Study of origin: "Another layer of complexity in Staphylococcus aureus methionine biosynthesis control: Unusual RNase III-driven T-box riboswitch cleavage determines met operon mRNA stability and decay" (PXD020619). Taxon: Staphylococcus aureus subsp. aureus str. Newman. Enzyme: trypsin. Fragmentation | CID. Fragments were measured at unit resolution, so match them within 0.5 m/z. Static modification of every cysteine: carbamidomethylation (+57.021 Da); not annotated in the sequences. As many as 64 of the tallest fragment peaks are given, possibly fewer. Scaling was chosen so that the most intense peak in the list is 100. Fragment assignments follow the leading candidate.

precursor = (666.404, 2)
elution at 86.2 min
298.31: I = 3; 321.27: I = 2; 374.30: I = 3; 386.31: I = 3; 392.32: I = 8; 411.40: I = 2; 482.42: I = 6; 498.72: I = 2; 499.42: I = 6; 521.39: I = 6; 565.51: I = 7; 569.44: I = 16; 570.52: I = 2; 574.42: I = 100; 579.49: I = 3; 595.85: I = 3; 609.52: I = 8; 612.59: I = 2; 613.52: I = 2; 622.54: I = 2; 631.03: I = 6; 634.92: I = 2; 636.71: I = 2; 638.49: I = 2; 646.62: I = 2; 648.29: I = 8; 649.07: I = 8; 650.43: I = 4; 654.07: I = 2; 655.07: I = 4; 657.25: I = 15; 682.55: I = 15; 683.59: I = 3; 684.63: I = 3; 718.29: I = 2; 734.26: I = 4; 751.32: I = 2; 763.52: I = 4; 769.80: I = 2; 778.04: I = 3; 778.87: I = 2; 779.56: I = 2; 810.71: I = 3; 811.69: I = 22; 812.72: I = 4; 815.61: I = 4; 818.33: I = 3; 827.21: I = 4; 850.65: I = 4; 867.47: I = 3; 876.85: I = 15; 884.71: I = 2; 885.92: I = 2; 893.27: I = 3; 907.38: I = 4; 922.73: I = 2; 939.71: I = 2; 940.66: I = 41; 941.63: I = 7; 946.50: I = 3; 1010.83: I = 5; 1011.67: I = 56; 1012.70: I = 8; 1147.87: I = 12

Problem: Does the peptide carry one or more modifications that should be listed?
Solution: Yes, a heavy SILAC label on K3 and a heavy SILAC label on R12.

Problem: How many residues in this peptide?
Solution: It has 12 residues.

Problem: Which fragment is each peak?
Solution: 298.31: y2 +LR(+10), 411.40: y3 +L, 482.42: y4 +A, 569.44: y5 +S, 682.55: y6 +I, 811.69: y7 +E, 940.66: y8 +E, 1011.67: y9 +A, 631.03: y11++ +IK(+8), 321.27: b3 +AIK(+8), 392.32: b4 +A, 521.39: b5 +E, 650.43: b6 +E, 763.52: b7 +I, 850.65: b8 +S, 374.30: b4-H2O, 574.42: y10++ or b11++, 1147.87: y10 or b11, 657.25: prec-H2O++, 570.52: y5 M+1, 683.59: y6 M+1, 812.72: y7 M+1, 941.63: y8 M+1, 1012.70: y9 M+1

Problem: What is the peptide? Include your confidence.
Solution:
1. AIK(+8)AEEISALLR(+10) | secure, 99%

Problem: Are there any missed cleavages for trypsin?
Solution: No.

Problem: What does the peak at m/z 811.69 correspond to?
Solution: The ion observed at m/z 811.69 is y7. It represents the last 7 residues (EISALLR), charge 1+.

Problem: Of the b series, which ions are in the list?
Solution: b3, b4, b5, b6, b7 and b8.